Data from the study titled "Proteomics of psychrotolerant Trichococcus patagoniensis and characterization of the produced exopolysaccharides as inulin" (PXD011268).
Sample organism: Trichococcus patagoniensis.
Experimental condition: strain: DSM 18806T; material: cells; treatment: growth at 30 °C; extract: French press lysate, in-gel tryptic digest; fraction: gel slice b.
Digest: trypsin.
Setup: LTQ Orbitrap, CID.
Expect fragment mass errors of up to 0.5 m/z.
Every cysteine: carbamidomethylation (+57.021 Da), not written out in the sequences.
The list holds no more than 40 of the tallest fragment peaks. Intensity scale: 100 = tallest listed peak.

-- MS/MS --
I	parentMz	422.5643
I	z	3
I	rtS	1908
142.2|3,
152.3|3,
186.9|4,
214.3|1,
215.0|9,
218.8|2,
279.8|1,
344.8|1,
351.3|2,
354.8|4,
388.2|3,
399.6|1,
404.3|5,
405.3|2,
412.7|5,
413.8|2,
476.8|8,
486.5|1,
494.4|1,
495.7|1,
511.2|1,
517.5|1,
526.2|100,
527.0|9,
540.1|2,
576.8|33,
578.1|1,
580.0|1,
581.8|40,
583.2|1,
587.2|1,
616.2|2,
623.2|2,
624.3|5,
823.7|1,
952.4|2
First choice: LTVEDLEKYR (99%)
Modified residues: none
Chemical formula: C56H92N14O19
Calculated mass: 1264.6663 Da
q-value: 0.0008
From protein: Aminotransferase (C8U37_10782, A0A2T5ILL0)
Protein positions: 153-162
Taxon: Trichococcus patagoniensis
Precursor neutral mass: 1264.671 Da
Fragment ions: 354.8 y5++; 476.8 y7++; 526.2 y8++; 576.8 y9++; 215.0 b2+; 540.1 b5-H2O+